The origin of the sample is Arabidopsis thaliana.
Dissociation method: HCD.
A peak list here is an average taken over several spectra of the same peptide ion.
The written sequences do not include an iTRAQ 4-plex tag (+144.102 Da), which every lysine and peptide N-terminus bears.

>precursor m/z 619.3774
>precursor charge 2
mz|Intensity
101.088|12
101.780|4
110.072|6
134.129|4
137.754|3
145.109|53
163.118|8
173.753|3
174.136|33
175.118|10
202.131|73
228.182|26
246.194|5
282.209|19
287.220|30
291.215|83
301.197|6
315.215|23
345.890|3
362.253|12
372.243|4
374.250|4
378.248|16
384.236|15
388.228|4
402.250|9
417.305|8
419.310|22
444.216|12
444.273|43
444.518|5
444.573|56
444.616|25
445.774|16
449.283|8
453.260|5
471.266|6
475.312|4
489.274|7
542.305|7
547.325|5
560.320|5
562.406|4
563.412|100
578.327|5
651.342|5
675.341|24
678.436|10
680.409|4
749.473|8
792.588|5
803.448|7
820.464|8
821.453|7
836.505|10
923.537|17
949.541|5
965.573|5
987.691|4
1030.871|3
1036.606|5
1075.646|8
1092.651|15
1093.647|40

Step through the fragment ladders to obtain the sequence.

Neutral mass 1236.740 Da (precursor m/z 619.3774, 2+).

y series read C-terminus first; origin at water plus a proton (19.018):
y1 291.215: +272.197 = K(+144.10)
y2 563.412: +272.197 = K(+144.10)
y3 678.436: +115.024 = D
y4 749.473: +71.037 = A
y5 836.505: +87.032 = S
y6 923.537: +87.032 = S
Subtract the last y ion from the whole peptide (MH+): 314.21 = possibly A + V, or G + L/I, after taking off the terminal +144.10 (order not shown)

From the N-terminus, the b series, with one proton (1.007) as its origin:
b1 202.131: +201.124 = G with the terminal +144.10
b2 315.215: +113.084 = L/I
b3 402.250: +87.035 = S
b4 489.274: +87.024 = S
b5 560.320: +71.046 = A
b6 675.341: +115.021 = D
Between the last b ion and the whole peptide (MH+ - H2O): 544.40 = tentatively K(+144.10) + K(+144.10)

The matching peptide is GLSSADKK; 1236.740 Da is its calculated mass. The ladders do not distinguish L from I.

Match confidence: near certain
Explained peaks: y1 at 291.215, y2 at 563.412, y3 at 678.436, y4 at 749.473, y5 at 836.505, y6 at 923.537, b1 at 202.131, b2 at 315.215, b3 at 402.250, b4 at 489.274, b5 at 560.320, b6 at 675.341, b3-H2O at 384.236, b4-H2O at 471.266, b5-H2O at 542.305, a1 at 174.136, a2 at 287.220, a3 at 374.250, int. DK at 388.228, cleaved tag at 145.109